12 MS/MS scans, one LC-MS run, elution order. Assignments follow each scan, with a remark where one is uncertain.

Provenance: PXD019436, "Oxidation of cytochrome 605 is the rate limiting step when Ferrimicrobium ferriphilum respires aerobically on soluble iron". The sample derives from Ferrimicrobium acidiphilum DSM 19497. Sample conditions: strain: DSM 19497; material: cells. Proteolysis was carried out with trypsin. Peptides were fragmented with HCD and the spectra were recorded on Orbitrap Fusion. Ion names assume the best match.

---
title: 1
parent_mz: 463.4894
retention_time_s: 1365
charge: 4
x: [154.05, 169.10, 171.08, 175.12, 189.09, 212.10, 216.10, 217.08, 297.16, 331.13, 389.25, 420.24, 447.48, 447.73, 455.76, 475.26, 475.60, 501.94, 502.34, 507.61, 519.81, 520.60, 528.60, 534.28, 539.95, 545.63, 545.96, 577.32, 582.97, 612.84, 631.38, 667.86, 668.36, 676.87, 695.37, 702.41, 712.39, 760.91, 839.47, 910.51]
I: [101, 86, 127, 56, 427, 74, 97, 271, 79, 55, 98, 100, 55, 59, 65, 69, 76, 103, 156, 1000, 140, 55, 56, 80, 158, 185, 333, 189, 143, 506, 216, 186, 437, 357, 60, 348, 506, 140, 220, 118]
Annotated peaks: {"169.10": "int PA", "175.12": "y(1)", "189.09": "a(2)", "212.10": "int NP", "217.08": "b(2)", "297.16": "int PAQ", "331.13": "b(3)", "389.25": "y(3)", "420.24": "y(7) 2+", "455.76": "y(8) 2+", "475.26": "y(13) 3+", "475.60": "y(13) 3+ isotope", "502.34": "y(4)", "507.61": "y(14) 3+", "519.81": "y(9) 2+", "545.63": "y(15) 3+", "545.96": "y(15) 3+ isotope", "577.32": "y(10) 2+", "612.84": "y(11) 2+", "631.38": "y(5)", "667.86": "y(12)-H2O 2+", "668.36": "y(12)-NH3 2+", "676.87": "y(12) 2+", "702.41": "y(6)", "712.39": "y(13) 2+", "760.91": "y(14) 2+", "839.47": "y(7)", "910.51": "y(8)"}
Assignment: SQ[Deamidated]NPAQADKAHAEITLR (moderate); alternatively SQN[Deamidated]PAQADKAHAEITLR (very low)
These differ only in where the modification sits.

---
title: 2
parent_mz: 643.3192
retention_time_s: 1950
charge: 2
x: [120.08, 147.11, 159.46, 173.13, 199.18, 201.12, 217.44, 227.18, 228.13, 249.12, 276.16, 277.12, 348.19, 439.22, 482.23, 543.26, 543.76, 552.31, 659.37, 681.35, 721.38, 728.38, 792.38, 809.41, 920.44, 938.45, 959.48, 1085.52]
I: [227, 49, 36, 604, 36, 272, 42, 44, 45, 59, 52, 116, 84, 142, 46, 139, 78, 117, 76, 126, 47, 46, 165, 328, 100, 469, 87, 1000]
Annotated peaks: {"120.08": "imm F", "147.11": "y(1)", "173.13": "a(2)", "201.12": "b(2)", "249.12": "int FE-CO", "276.16": "y(2)", "277.12": "int FE", "348.19": "b(3)", "439.22": "y(3)", "543.26": "y(8) 2+", "552.31": "y(4)", "681.35": "y(5)", "792.38": "y(6)-NH3", "809.41": "y(6)", "920.44": "y(7)-H2O", "938.45": "y(7)", "1085.52": "y(8)"}
Assignment: SLFEQQ[Deamidated]LYQ[Deamidated]K (very high)
Monoisotopic mass: 1284.6238 Da
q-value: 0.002

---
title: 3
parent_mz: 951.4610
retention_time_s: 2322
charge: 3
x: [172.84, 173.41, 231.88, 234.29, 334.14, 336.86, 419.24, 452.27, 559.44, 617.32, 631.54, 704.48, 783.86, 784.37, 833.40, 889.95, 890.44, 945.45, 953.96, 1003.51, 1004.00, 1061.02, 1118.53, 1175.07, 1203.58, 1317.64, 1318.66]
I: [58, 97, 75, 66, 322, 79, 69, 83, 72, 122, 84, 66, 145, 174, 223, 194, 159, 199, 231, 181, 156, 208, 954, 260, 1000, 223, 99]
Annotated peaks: {"334.14": "b(3)", "617.32": "b(6)", "783.86": "y(14) 2+", "784.37": "y(14) 2+ isotope", "833.40": "y(15) 2+", "889.95": "y(16) 2+", "945.45": "precursor-H2O 3+", "953.96": "y(17) 2+", "1003.51": "y(18) 2+", "1061.02": "y(19) 2+", "1118.53": "y(20) 2+", "1175.07": "y(21) 2+", "1203.58": "y(22) 2+", "1317.64": "y(24) 2+", "1318.66": "y(12)-H2O"}
Assignment: FADLGIDDVQIVDDDLNHGQ[Deamidated]VTPQAR (very low); alternatively FADLGIDDVQIVDDDLNHGQVTPQ[Deamidated]AR (very low); alternatively FADLGIDDVQIVDDDLN[Deamidated]HGQVTPQAR (very low)
These differ only in where the modification sits.

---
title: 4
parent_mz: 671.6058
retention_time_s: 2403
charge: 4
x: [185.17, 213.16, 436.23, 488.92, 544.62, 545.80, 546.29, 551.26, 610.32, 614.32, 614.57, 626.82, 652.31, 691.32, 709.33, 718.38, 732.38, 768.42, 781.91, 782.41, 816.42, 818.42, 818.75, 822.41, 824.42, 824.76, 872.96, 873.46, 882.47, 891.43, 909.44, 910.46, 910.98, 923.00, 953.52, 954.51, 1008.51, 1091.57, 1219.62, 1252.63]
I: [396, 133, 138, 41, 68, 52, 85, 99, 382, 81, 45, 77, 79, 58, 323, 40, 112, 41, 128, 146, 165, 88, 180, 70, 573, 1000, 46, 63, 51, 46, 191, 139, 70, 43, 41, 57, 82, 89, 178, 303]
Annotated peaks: {"185.17": "a(2)", "213.16": "b(2)", "436.23": "y(4)", "551.26": "y(5)", "626.82": "y(12) 2+", "652.31": "y(6)", "691.32": "y(7)-H2O", "709.33": "y(7)", "822.41": "y(8)", "824.42": "y(22) 3+", "824.76": "y(22) 3+ isotope", "891.43": "y(9)-H2O", "909.44": "y(9)", "923.00": "b(16)-NH3 2+", "1008.51": "y(10)", "1252.63": "y(12)"}
Assignment: LVPDQIRPFVHQ[Deamidated]PFVSLGTDGFGR (low); alternatively LVPDQ[Deamidated]IRPFVHQPFVSLGTDGFGR (very low)
These differ only in where the modification sits.

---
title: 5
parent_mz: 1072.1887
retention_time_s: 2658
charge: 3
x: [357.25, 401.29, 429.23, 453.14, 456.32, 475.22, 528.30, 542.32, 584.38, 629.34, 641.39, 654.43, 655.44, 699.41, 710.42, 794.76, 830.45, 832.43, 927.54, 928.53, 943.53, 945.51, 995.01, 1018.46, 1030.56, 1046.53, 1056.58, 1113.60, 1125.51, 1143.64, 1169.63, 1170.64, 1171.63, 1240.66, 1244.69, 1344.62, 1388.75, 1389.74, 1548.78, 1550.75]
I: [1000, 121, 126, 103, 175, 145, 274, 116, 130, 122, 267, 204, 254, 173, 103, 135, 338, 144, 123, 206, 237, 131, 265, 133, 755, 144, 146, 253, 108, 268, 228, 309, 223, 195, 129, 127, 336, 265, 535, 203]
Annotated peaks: {"357.25": "y(3)", "429.23": "b(4)", "456.32": "y(4)", "528.30": "b(5)", "584.38": "y(6)", "641.39": "b(6)", "699.41": "y(7)", "710.42": "b(7)-H2O", "830.45": "y(8)", "943.53": "y(9)", "1030.56": "y(10)", "1143.64": "y(11)", "1244.69": "y(12)", "1388.75": "y(14)", "1548.78": "y(15)"}
Assignment: LVSEVLSSN[Deamidated]GSTSM[Oxidation]ASVC[Carbamidomethyl]GSTLSLMDAGVPIK (high)
Monoisotopic mass: 3213.5455 Da

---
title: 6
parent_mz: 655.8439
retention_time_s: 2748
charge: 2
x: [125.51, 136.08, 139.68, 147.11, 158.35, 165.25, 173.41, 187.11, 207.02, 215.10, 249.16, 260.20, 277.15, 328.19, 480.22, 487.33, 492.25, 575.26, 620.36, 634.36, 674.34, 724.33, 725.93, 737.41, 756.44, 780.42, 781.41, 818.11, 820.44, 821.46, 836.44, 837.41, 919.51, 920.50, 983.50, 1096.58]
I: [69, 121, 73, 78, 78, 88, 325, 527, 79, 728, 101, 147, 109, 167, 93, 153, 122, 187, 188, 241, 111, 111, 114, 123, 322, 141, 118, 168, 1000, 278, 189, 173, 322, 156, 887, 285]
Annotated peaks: {"147.11": "y(1)", "187.11": "a(2)", "215.10": "b(2)", "260.20": "y(2)", "328.19": "b(3)", "487.33": "y(4)", "492.25": "y(7) 2+", "634.36": "y(5)", "836.44": "y(6)", "919.51": "y(7)-CH4SO", "983.50": "y(7)", "1096.58": "y(8)"}
Assignment: DVIFW[Oxidation]M[Oxidation]NLLK (moderate)

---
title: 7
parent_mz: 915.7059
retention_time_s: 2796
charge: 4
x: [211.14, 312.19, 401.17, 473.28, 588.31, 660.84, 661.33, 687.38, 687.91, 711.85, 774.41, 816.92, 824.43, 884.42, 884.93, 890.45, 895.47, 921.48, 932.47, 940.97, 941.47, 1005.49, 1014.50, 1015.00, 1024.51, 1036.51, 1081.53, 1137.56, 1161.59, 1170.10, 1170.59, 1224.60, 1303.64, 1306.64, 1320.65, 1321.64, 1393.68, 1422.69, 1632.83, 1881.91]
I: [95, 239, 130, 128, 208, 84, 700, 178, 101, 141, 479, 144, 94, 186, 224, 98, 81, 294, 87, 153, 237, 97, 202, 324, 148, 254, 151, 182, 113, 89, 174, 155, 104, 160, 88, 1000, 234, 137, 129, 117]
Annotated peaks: {"211.14": "b(2)-NH3", "312.19": "int PLT", "401.17": "int PSTN[Deamidated]", "473.28": "y(4)", "588.31": "y(5)", "661.33": "y(12) 2+", "687.38": "y(6)", "711.85": "y(13) 2+", "774.41": "y(7)", "816.92": "y(15) 2+", "824.43": "b(8)", "884.42": "b(18) 2+", "884.93": "b(18) 2+ isotope", "890.45": "y(16) 2+", "895.47": "b(9)", "921.48": "y(8)", "940.97": "b(19) 2+", "941.47": "b(19) 2+ isotope", "1005.49": "b(20)-H2O 2+", "1014.50": "b(20) 2+", "1015.00": "b(20) 2+ isotope", "1024.51": "b(10)", "1036.51": "y(9)", "1081.53": "b(11)", "1137.56": "y(10)", "1161.59": "b(23)-NH3 2+", "1170.10": "b(23) 2+", "1170.59": "b(23) 2+ isotope", "1224.60": "y(11)", "1303.64": "y(12)-H2O", "1306.64": "b(14)", "1321.64": "y(12)", "1393.68": "b(15)", "1422.69": "y(13)", "1632.83": "y(15)"}
Assignment: VKGGTAYFAEGPGASPNYIFPLTPSTN[Deamidated]FSVDNLAR (very high)
Monoisotopic mass: 3658.7944 Da
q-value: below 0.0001

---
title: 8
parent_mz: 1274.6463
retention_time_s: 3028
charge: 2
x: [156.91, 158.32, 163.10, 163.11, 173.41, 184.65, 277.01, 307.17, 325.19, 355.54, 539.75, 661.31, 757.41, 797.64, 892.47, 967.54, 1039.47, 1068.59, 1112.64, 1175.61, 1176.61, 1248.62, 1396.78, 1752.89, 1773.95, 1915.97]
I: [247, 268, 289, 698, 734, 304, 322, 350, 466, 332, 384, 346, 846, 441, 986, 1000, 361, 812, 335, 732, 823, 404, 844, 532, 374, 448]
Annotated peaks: {"757.41": "y(6)", "967.54": "y(8)", "1039.47": "b(8)", "1068.59": "y(9)", "1175.61": "y(19) 2+", "1396.78": "y(12)", "1915.97": "y(16)"}
Assignment: PTWFTYNELSQITPLPIAWDR (high)
Monoisotopic mass: 2547.2798 Da
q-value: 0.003
Specificity: one end was not made by the enzyme

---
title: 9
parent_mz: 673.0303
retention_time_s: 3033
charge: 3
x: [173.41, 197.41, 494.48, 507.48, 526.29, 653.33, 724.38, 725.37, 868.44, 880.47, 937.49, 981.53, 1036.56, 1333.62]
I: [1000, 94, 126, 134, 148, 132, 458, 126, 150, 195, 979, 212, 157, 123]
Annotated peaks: {"526.29": "b(5)", "653.33": "y(4)", "724.38": "y(5)", "880.47": "y(7)", "937.49": "y(8)", "981.53": "b(10)", "1036.56": "y(9)"}
Assignment: VIDPTVIDGAVGGVAW[Dioxidation]LFR (very low)

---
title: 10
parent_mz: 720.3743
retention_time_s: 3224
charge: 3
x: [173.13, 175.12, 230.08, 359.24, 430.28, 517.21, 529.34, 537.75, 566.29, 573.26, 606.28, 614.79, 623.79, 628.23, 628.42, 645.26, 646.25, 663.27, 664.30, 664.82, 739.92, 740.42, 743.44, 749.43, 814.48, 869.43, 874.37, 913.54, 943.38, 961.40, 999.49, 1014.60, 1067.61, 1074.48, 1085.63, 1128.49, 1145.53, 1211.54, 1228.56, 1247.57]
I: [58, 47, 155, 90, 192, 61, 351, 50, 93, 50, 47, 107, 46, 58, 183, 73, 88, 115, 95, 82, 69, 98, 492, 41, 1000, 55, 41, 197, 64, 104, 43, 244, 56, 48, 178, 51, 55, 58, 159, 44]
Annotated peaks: {"175.12": "y(1)", "230.08": "b(2)", "359.24": "y(3)", "430.28": "y(4)", "517.21": "b(5)-H2O", "529.34": "y(5)", "628.42": "y(6)", "645.26": "b(6)-H2O", "646.25": "b(6)-NH3", "663.27": "b(6)", "739.92": "y(15)-H2O 2+", "740.42": "y(15)-H2O 2+ isotope", "743.44": "y(7)", "814.48": "y(8)", "874.37": "b(8)", "913.54": "y(9)", "943.38": "b(9)-H2O", "961.40": "b(9)", "1014.60": "y(10)", "1067.61": "y(11)-H2O", "1074.48": "b(10)", "1085.63": "y(11)", "1128.49": "b(11)-NH3", "1145.53": "b(11)", "1228.56": "b(12)-H2O"}
Assignment: N[Deamidated]NFGTQPNSLATVADVVAALR (moderate); alternatively NN[Deamidated]FGTQPNSLATVADVVAALR (very low)
These differ only in where the modification sits.

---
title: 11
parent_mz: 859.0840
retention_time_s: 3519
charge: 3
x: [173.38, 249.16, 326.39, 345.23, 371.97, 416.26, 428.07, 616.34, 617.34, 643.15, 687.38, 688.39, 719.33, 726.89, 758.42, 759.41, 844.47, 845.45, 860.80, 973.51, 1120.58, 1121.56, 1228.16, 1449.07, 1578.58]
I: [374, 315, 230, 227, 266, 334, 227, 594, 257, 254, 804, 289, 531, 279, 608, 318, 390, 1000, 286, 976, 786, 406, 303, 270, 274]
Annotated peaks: {"249.16": "a(2)", "345.23": "y(3)", "416.26": "y(4)", "616.34": "y(6)", "617.34": "b(6)-H2O", "687.38": "y(7)", "758.42": "y(8)", "845.45": "y(9)", "973.51": "y(10)", "1120.58": "y(11)"}
Assignment: YISGITSATEEMTAFQSAAAQ[Deamidated]AGIR (high)
Monoisotopic mass: 2574.2272 Da
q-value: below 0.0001

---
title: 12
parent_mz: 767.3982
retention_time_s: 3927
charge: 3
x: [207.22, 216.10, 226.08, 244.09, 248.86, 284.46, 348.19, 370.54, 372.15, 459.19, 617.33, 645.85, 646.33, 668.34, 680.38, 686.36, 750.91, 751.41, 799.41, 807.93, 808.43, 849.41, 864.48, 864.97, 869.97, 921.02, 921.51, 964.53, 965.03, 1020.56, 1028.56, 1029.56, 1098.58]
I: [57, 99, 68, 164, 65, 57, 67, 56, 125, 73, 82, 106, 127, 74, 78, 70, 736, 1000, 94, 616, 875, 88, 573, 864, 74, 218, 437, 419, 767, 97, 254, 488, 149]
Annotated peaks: {"216.10": "a(2)", "226.08": "b(2)-H2O", "244.09": "b(2)", "372.15": "b(3)", "459.19": "b(4)", "646.33": "y(11) 2+", "668.34": "b(6)-NH3", "751.41": "y(13) 2+", "799.41": "y(14)-H2O 2+", "808.43": "y(14) 2+", "864.97": "y(15) 2+", "921.51": "y(16) 2+", "965.03": "y(17) 2+", "1020.56": "y(18)-NH3 2+"}
Assignment: NEQSLLNPIGIN[Deamidated]C[Carbamidomethyl]IRPFGTR (very low); alternatively NEQSLLN[Deamidated]PIGINC[Carbamidomethyl]IRPFGTR (very low); alternatively NEQSLLNPIGINC[Carbamidomethyl]IRPFGTR at M+1 (very low)